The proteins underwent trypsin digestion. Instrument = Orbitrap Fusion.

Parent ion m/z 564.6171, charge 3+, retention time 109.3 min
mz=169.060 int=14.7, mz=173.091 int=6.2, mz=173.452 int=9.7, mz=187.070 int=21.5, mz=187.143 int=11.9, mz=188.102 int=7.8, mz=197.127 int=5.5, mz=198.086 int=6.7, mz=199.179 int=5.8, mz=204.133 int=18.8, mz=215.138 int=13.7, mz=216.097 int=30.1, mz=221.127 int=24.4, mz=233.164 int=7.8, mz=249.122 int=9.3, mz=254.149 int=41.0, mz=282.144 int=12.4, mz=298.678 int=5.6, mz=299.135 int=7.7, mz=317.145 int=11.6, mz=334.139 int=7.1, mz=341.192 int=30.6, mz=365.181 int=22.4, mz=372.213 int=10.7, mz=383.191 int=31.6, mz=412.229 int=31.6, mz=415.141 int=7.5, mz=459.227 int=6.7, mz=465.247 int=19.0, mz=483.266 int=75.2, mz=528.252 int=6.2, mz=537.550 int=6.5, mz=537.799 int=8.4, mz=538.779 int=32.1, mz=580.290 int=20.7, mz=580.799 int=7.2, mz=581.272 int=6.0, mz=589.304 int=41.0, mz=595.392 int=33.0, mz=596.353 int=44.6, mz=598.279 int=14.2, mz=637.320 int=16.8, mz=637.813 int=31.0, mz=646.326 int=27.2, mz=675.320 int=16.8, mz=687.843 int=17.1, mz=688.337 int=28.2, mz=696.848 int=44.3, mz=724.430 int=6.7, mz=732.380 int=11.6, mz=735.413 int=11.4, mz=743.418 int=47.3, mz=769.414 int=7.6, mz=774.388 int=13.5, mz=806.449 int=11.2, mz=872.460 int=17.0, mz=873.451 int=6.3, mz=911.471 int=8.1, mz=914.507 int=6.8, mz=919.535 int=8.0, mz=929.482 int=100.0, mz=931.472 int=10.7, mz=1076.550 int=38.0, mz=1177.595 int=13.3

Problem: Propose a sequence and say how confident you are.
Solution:
1) EGITNTFGEFLAAHGK (prob. 0.99)

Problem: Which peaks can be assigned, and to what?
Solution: 169.060: b(2)-H2O, 187.070: b(2), 187.143: internal-IT-CO, 188.102: internal-TN-CO, 197.127: internal-IT-H2O, 198.086: internal-TN-H2O, 204.133: y(2), 215.138: internal-IT, 216.097: internal-TN, 221.127: internal-TF-CO, 249.122: internal-TF, 282.144: b(3)-H2O, 298.678: y(6)++, 299.135: internal-TNT-H2O, 317.145: internal-TNT, 334.139: internal-FGE, 341.192: y(3), 372.213: y(7)++, 383.191: b(4)-H2O, 412.229: y(4), 465.247: y(9)++, 483.266: y(5), 538.779: y(10)++, 589.304: y(11)++, 596.353: y(6), 598.279: b(6)-H2O, 637.320: y(12)-H2O++, 637.813: y(12)-NH3++, 646.326: y(12)++, 687.843: y(13)-H2O++, 688.337: y(13)-NH3++, 696.848: y(13)++, 743.418: y(7), 872.460: y(8), 911.471: y(9)-H2O, 929.482: y(9), 1076.550: y(10), 1177.595: y(11)

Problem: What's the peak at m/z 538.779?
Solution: Ion: y(10)++. m/z: 538.779. Corresponds to the last 10 residues (FGEFLAAHGK), charge 2+.

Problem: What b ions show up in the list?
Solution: b2.